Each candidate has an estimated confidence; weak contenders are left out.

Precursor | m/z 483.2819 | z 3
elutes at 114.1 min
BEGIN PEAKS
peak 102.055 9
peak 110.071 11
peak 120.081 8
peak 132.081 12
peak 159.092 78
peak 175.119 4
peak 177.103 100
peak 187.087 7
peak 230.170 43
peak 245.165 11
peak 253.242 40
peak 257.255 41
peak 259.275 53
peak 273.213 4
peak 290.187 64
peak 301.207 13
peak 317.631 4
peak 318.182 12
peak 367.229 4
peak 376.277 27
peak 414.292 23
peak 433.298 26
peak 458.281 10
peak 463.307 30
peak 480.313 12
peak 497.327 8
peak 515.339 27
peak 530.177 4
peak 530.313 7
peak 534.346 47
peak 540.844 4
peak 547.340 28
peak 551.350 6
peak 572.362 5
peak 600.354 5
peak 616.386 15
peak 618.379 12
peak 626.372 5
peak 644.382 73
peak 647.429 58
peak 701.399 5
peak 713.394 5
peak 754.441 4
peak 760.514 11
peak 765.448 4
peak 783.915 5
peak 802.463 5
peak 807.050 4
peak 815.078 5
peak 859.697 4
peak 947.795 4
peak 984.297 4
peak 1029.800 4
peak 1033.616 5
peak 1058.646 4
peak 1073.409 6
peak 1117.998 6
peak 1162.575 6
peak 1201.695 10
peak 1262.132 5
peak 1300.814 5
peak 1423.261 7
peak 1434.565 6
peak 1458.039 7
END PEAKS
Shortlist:
#1 (tmt)-AITEWANGK(tmt) (very strong, 99%)
Chemical formula: C60[13C]8H108N14[15N]2O18
Calculated monoisotopic mass: 1446.8237 Da
Error: +0.1 ppm
Share of listed intensity explained: 37%
Backbone bonds with an ion: 8 of 8
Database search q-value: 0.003
Taxon: Mytilus galloprovincialis
Precursor neutral mass: 1446.824 Da
Residues whose order the peaks leave open: none
Assigned peaks:
imm. E 102.055
imm. W 159.092
whole tag 230.170
a1 273.213
b1 301.207
y1 376.277
b2 414.292
y2 433.298
b3-H2O 497.327
b3 515.339
y3-NH3 530.313
y3 547.340
a4 616.386
y4 618.379
b4-H2O 626.372
b4 644.382

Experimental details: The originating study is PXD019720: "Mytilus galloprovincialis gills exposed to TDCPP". The sample under study is from Mytilus galloprovincialis. The peptides come from proteins digested with trypsin. Instrument of acquisition: LTQ Orbitrap Elite.